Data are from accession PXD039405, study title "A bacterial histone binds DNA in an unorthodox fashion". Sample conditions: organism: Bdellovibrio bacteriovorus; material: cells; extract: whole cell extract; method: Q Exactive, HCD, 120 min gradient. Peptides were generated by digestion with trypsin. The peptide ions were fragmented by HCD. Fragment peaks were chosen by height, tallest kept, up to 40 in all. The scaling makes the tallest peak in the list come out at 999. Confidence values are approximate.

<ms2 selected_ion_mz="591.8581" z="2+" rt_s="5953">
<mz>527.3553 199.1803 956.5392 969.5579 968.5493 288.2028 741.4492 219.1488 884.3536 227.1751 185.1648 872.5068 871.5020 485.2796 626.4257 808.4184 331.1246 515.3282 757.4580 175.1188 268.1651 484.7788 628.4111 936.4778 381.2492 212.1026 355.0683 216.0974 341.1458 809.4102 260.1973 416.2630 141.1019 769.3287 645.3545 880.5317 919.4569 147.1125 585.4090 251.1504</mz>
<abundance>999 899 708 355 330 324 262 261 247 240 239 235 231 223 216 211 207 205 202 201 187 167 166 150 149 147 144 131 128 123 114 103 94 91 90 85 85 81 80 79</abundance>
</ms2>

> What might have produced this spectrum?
{"IISQDVPGLLK": "99%"}

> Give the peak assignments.
y5 at 527.3553 | a2 at 199.1803 | y9 at 956.5392 | y7 at 741.4492 | b2 at 227.1751 | y6 at 626.4257 | internal SQD at 331.1246 | internal PGL at 268.1651 | internal PGLL at 381.2492 | y2 at 260.1973 | y1 at 147.1125

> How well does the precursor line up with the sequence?
Taking 591.8583 as the calculated m/z, the error equals -0.3 ppm.